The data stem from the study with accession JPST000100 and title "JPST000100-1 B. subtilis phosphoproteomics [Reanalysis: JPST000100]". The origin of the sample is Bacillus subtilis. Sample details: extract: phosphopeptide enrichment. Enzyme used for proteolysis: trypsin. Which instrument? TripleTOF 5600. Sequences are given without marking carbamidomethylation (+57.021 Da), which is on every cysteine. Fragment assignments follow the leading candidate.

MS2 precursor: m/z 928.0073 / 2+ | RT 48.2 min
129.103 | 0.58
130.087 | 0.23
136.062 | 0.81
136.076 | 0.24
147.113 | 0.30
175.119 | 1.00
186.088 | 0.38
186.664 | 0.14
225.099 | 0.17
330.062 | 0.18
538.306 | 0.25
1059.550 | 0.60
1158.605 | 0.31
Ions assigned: 175.119 [y1]; 1059.550 [y11]; 186.088 [b2]; 1158.605 [y12]
Assignment: ANIERLVGGAGEETIVAR
Est. probability: 0.60
Neutral mass: 1854.000 Da